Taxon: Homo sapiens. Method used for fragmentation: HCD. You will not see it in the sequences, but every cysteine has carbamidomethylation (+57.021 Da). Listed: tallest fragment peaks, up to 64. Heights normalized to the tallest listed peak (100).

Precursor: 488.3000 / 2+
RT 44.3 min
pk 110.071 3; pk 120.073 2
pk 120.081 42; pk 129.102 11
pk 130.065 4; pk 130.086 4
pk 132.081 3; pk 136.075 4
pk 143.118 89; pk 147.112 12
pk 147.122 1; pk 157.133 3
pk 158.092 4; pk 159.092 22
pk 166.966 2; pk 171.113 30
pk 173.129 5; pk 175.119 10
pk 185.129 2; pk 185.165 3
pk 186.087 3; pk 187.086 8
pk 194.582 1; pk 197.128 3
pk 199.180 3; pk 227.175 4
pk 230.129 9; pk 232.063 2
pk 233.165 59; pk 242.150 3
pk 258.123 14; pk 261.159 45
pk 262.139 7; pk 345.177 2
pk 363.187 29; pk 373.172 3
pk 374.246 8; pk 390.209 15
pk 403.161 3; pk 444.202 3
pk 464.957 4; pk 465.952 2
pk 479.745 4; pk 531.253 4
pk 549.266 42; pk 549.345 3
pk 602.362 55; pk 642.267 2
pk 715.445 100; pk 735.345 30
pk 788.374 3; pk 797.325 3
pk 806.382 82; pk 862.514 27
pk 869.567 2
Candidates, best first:
1) LFLLVQN[Deamidated]K, probability 95%
Modifications: deamidation on N7
Elemental formula: C47H78N10O12
Monoisotopic mass: 974.5801 Da
Cleavages seen: 5 of 7
Precursor neutral mass: 974.585 Da
Fragment assignments: 120.081 imm F | 129.102 y1-18 | 130.086 y1-17 | 147.112 y1 | 199.180 int LL-28 | 227.175 int LL | 233.165 a2 | 261.159 b2 | 262.139 y2 | 373.172 y3-17 | 374.246 b3 | 602.362 y5 | 715.445 y6 | 862.514 y7